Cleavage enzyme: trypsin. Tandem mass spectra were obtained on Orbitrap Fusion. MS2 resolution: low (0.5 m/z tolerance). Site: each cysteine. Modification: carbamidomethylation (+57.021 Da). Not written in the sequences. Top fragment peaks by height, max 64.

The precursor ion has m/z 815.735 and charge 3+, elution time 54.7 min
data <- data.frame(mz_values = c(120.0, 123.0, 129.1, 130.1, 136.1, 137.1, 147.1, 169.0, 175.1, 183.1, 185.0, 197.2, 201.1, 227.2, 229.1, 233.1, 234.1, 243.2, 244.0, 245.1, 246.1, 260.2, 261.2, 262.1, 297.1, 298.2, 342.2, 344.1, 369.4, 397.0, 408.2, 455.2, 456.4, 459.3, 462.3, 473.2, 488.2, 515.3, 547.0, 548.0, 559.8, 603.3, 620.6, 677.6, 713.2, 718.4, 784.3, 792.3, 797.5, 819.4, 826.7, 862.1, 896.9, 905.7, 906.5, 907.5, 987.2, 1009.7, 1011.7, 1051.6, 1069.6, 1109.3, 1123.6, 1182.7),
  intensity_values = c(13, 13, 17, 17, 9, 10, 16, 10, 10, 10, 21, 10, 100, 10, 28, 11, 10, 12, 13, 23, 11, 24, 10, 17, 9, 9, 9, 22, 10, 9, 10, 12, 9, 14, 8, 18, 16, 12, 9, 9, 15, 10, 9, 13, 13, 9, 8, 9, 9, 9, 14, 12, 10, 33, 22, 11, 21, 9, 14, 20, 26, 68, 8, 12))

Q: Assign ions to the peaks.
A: 147.1 = y1 +K, 260.2 = y2 +I, 488.2 = y4 +LD, 603.3 = y5 +D, 718.4 = y6 +D, 819.4 = y7 +T, 1069.6 = y9 +YS, 1182.7 = y10 +L, 826.7 = y14²⁺, 862.1 = y15²⁺ +A, 905.7 = y16²⁺ +S, 987.2 = y17²⁺ +Y, 1051.6 = y18²⁺ +E, 1109.3 = y19²⁺ +D, 229.1 = b2 +DL, 344.1 = b3 +D, 473.2 = b4 +E, 129.1 = y1-H2O, 243.2 = y2-NH3, 455.2 = b4-H2O, 201.1 = a2, 136.1 = immonium Y

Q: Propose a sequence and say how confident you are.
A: {"DLDEYSALLDKLYSTDDLDIK": 0.99}

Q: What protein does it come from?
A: ATP-dependent RNA helicase DeaD (deaD, P57453), residues 398 to 418.